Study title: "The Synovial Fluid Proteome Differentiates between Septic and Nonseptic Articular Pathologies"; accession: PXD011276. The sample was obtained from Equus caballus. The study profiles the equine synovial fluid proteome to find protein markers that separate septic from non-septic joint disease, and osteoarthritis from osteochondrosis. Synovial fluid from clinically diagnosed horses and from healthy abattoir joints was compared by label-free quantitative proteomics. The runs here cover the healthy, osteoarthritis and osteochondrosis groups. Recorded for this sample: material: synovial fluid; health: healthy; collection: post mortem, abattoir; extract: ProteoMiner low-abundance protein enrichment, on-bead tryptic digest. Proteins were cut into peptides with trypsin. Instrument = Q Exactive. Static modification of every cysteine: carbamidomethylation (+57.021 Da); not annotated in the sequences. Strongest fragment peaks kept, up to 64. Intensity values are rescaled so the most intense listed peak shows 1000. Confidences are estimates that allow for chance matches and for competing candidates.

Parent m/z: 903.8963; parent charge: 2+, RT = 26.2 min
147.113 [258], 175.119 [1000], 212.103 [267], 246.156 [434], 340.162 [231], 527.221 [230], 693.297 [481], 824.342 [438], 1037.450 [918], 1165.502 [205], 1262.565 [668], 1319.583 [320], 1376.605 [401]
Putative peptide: TSGGGAGGPGAGGVMGCTEAR
Certainty: 90%
Other candidates: none close
Modified residues: only the fixed ones
Formula: C69H115N25O28S2
Monoisotopic mass: 1805.7785 Da
Mass error: -0.2 ppm
Intensity explained: 96%
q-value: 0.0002
From protein: Growth arrest specific 1 (GAS1, A0A9L0R3U8)
Location: 153-173
Species: Equus caballus
Measured neutral mass: 1805.778 Da
Annotated peaks:
- 175.119: y1
- 1037.450: y10
- 1262.565: y13
- 693.297: y6
- 824.342: y7
- 246.156: y2
- 1376.605: y15
- 1319.583: y14
- 212.103: int GGP
- 340.162: int PGAGG
- 527.221: b8-H2O
- 1165.502: y12